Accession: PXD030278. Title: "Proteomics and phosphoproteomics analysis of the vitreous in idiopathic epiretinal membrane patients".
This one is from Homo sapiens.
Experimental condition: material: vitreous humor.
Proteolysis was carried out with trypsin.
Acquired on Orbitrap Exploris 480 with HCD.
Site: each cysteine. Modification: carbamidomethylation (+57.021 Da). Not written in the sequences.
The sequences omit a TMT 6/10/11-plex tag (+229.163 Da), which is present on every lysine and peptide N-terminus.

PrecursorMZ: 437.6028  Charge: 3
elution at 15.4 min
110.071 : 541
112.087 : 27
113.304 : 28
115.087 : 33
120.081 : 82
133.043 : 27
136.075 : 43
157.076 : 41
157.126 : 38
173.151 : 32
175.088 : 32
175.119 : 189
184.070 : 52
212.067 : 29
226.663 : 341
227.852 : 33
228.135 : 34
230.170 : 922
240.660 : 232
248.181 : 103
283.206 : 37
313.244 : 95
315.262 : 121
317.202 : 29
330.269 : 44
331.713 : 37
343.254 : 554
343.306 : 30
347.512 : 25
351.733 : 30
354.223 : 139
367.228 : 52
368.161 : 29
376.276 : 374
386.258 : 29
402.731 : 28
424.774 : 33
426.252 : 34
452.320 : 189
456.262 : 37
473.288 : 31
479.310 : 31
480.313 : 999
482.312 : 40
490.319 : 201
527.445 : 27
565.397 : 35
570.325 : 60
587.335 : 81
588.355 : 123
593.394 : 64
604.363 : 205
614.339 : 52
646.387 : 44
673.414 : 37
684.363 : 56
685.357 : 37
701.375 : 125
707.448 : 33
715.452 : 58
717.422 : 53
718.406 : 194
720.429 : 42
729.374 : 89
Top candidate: LHLNNNK (prob. 50%); LHINNNK (prob. 50%)
These differ only by I and L, which have the same mass.
Observed mass: 1309.787 Da
Ion assignments (first sequence): y1 +K 376.28 | y2 +N 490.32 | y3 +N 604.36 | y4 +N 718.41 | b1 +L 343.25 | b2 +H 480.31 | b2(2+) 240.66 | b3 +L 593.39 | b4 +N 707.45 | b4(2+) 354.22 | y2-NH3 473.29 | y3-NH3 587.34 | y4-NH3 701.38 | b5-NH3(2+) 402.73 | a1 315.26 | a2 452.32 | a3 565.40 | internal LN 228.14 | immonium H 110.07 | tag ion 230.17